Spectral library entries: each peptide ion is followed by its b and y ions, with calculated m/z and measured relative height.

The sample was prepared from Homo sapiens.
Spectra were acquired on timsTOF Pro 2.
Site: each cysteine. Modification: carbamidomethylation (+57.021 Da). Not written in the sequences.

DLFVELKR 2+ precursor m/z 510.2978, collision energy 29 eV
    229.118 (12%) [b2]
    303.214 (6%) [y2]
    376.187 (16%) [b3]
    416.298 (25%) [y3]
    475.255 (2%) [b4]
    545.341 (66%) [y4]
    604.298 (9%) [b5]
    644.409 (100%) [y5]
    791.477 (84%) [y6]

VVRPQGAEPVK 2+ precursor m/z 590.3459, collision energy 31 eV
    343.234 (57%) [y3]
    355.245 (47%) [b3]
    580.357 (27%) [b5]
    600.335 (29%) [y6]
    708.415 (46%) [b7]
    837.458 (100%) [b8]
    934.510 (25%) [b9]
    1033.579 (31%) [b10]

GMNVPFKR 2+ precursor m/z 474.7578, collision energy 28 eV
    303.112 (15%) [b3]
    303.214 (4%) [y2]
    402.181 (5%) [b4]
    450.282 (5%) [y3]
    499.233 (2%) [b5]
    547.335 (100%) [y4]
    646.404 (11%) [y5]
    760.446 (19%) [y6]

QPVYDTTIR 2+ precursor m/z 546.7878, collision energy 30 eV
    389.251 (21%) [y3]
    488.250 (15%) [b4]
    490.298 (39%) [y4]
    605.325 (100%) [y5]
    768.389 (63%) [y6]
    867.457 (57%) [y7]
    918.457 (3%) [b8]
    964.510 (11%) [y8]

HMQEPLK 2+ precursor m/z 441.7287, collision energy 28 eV
    260.197 (12%) [y2]
    269.107 (13%) [b2]
    357.250 (18%) [y3]
    397.165 (39%) [b3]
    486.292 (6%) [y4]
    526.208 (100%) [b4]
    614.351 (2%) [y5]
    623.261 (21%) [b5]
    736.345 (24%) [b6]
    745.391 (21%) [y6]

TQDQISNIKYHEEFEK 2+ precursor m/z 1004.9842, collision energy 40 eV
    423.224 (65%) [y3]
    473.199 (57%) [b4]
    552.266 (51%) [y4]
    586.283 (48%) [b5]
    681.309 (17%) [y5]
    787.358 (15%) [b7]
    818.368 (35%) [y6]
    900.442 (100%) [b8]
    981.431 (15%) [y7]
    1109.526 (47%) [y8]
    1191.600 (19%) [b10]
    1536.769 (28%) [y12]

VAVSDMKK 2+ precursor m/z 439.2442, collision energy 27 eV
    270.181 (14%) [b3]
    275.208 (19%) [y2]
    406.248 (17%) [y3]
    521.275 (11%) [y4]
    603.281 (8%) [b6]
    608.307 (67%) [y5]
    707.376 (100%) [y6]
    731.376 (13%) [b7]
    778.413 (53%) [y7]

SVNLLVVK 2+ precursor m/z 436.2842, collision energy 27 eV
    246.181 (15%) [y2]
    301.151 (13%) [b3]
    345.250 (32%) [y3]
    414.235 (32%) [b4]
    458.334 (21%) [y4]
    527.319 (14%) [b5]
    571.418 (21%) [y5]
    626.387 (15%) [b6]
    685.461 (100%) [y6]
    784.529 (26%) [y7]

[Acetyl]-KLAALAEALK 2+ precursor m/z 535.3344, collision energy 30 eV
    260.197 (4%) [y2]
    331.234 (8%) [y3]
    355.234 (9%) [b3]
    426.271 (13%) [b4]
    531.314 (27%) [y5]
    539.355 (9%) [b5]
    644.398 (34%) [y6]
    715.435 (100%) [y7]
    786.472 (12%) [y8]
    810.472 (14%) [b8]
    899.556 (26%) [y9]

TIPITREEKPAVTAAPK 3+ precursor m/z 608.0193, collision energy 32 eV
    215.139 (10%) [b2]
    244.166 (17%) [y2]
    312.192 (8%) [b3]
    315.203 (6%) [y3]
    377.727 (9%) [y8²⁺]
    386.240 (13%) [y4]
    441.774 (12%) [y9²⁺]
    487.287 (8%) [y5]
    506.295 (5%) [y10²⁺]
    583.332 (12%) [b10²⁺]
    586.356 (10%) [y6]
    657.393 (6%) [y7]
    668.385 (3%) [b12²⁺]
    682.425 (1%) [b6]
    699.391 (5%) [y13²⁺]
    754.428 (8%) [b14²⁺]
    754.446 (17%) [y8]
    755.933 (6%) [y14²⁺]
    789.946 (8%) [b15²⁺]
    804.459 (100%) [y15²⁺]
    811.467 (6%) [b7]
    838.473 (2%) [b16²⁺]
    861.001 (7%) [y16²⁺]
    882.541 (4%) [y9]
    940.510 (1%) [b8]
    1011.583 (5%) [y10]
    1068.605 (6%) [b9]
    1140.626 (6%) [y11]